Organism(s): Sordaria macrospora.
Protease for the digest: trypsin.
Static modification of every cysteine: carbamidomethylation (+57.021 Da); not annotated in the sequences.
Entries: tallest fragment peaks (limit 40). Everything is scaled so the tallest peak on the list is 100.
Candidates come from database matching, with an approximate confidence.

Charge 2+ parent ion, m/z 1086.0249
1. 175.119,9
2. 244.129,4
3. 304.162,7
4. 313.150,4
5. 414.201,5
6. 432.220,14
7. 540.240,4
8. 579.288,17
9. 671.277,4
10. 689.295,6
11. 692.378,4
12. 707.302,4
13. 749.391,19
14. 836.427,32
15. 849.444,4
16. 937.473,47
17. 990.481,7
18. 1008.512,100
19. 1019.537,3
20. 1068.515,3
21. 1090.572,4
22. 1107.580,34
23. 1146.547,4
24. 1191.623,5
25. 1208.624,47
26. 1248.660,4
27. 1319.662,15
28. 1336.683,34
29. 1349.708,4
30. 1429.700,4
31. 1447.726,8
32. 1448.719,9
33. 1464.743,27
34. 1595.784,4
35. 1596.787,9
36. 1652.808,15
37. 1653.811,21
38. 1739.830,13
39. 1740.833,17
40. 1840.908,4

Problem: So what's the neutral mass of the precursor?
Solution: With 1.00728 as the proton mass, (m/z − 1.00728) × 2 = 2170.035 Da.

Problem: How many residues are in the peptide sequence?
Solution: Length: 21 residues.

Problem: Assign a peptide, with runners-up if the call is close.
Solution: GVSSTSGMQQTVATSGLFQER
Posterior probability: 0.99
Could also be: none

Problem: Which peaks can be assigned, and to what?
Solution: {"175.12": "y1", "304.16": "y2", "432.22": "y3", "579.29": "y4", "692.38": "y5", "749.39": "y6", "836.43": "y7", "937.47": "y8", "1008.51": "y9", "1107.58": "y10", "1208.62": "y11", "1336.68": "y12", "1464.74": "y13", "1595.78": "y14", "1652.81": "y15", "244.13": "b3", "707.30": "b8", "1739.83": "b18", "1319.66": "y12-NH3", "1447.73": "y13-NH3", "313.15": "b4-H2O", "414.20": "b5-H2O", "689.30": "b8-H2O", "1448.72": "y13-NH3 13C", "1653.81": "y15 13C", "1740.83": "b18 13C"}

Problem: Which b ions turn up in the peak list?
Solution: b3, b8 and b18.

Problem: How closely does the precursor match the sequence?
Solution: By calculation the m/z is 1086.0235, which means an error of +1.3 ppm.

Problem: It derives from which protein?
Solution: Diphosphomevalonate decarboxylase (SMACR_03607, A0A8S8ZZ78), residues 209 to 229.

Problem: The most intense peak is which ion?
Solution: The peak at m/z 1008.512 belongs to y9, i.e. the last 9 residues (ATSGLFQER), charge 1+.